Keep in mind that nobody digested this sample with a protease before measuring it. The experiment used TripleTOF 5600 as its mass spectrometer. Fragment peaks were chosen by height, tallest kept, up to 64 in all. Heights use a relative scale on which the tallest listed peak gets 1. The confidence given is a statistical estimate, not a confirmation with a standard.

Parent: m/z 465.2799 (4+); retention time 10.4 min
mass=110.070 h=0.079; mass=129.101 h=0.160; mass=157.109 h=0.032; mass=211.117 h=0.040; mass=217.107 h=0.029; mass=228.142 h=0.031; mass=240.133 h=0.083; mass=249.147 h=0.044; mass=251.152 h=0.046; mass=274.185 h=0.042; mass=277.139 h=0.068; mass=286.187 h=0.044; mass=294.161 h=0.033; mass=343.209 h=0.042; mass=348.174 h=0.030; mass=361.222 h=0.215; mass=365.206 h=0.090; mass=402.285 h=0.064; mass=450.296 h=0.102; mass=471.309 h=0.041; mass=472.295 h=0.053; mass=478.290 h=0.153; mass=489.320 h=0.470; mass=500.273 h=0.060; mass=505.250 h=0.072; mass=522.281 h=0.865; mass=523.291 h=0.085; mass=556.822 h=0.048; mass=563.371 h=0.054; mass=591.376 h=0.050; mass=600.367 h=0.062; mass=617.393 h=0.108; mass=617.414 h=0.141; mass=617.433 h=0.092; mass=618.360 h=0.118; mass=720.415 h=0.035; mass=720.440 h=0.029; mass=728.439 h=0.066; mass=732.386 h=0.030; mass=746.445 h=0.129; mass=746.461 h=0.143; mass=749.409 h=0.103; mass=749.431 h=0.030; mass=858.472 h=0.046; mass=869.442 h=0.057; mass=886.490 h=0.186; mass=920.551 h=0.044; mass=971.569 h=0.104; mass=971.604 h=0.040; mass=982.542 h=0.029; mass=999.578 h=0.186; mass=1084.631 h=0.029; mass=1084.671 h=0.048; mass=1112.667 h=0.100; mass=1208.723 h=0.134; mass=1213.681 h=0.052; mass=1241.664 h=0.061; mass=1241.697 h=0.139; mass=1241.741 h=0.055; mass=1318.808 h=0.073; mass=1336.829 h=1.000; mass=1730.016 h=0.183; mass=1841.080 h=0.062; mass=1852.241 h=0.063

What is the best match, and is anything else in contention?
1. RHLDARHLIEKSVRK: 99%

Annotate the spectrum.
[(1336.829, "y11"), (522.281, "b4"), (489.320, "y4"), (886.490, "b7"), (999.578, "b8"), (129.101, "y1-H2O"), (478.290, "y8-NH3^2"), (617.414, "y5"), (1241.697, "b10"), (746.445, "y6"), (971.569, "a8"), (749.409, "b6"), (1112.667, "b9"), (365.206, "y6-NH3^2"), (523.291, "b4 isotope"), (110.070, "immonium H"), (1318.808, "y11-H2O"), (505.250, "b4-NH3"), (277.139, "b2-NH3"), (728.439, "y6-H2O"), (402.285, "y3"), (600.367, "y5-NH3"), (500.273, "b8^2"), (869.442, "b7-NH3"), (472.295, "y4-NH3"), (1084.671, "a9"), (556.822, "b9^2"), (251.152, "internal-HL"), (286.187, "y2-NH3"), (343.209, "internal-SVR"), (471.309, "y4-H2O"), (720.415, "b12-NH3^2"), (294.161, "b2"), (732.386, "b6-NH3"), (982.542, "b8-NH3")]